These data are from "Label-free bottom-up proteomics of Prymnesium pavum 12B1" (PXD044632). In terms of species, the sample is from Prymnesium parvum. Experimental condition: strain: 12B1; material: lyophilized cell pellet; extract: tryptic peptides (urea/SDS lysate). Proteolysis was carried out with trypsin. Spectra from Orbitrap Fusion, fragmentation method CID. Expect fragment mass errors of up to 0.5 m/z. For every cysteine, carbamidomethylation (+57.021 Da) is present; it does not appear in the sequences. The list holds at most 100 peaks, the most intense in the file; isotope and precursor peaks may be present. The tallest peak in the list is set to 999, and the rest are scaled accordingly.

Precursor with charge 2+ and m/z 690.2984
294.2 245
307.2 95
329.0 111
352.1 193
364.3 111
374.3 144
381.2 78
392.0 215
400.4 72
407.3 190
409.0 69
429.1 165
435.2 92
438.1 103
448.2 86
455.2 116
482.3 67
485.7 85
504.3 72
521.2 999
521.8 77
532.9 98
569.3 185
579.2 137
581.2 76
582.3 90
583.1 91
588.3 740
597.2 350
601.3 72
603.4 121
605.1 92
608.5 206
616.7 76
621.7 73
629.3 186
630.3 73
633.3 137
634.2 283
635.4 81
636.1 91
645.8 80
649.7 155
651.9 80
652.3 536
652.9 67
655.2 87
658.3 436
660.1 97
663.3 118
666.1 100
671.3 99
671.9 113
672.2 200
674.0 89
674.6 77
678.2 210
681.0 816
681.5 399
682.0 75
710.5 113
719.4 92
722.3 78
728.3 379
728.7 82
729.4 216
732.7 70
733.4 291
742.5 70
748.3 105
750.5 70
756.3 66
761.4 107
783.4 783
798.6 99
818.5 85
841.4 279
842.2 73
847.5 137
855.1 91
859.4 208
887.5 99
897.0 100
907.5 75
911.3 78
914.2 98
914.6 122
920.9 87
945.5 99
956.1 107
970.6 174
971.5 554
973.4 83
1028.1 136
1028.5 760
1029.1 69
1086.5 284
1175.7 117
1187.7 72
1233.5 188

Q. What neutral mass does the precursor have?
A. 1378.582 Da, calculated as (m/z − 1.00728) × 2.

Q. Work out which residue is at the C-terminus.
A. Lysine, written K.

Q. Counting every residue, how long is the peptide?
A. 12 amino acid residues.

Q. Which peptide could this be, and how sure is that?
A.
- FGFGGMMMNIM[Oxidation]K	very high

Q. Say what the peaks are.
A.
294.2 → y2
352.1 → b3
381.2 → a4
407.3 → y3
448.2 → b5-H2O
504.3 → y4-NH3
521.2 → y4
588.3 → y10^2
597.2 → b6
652.3 → y5
681.0 → p-H2O^2
728.3 → b7
783.4 → y6
841.4 → b8-H2O
859.4 → b8
914.6 → y7
971.5 → y8
973.4 → b9
1028.5 → y9
1086.5 → b10
1233.5 → b11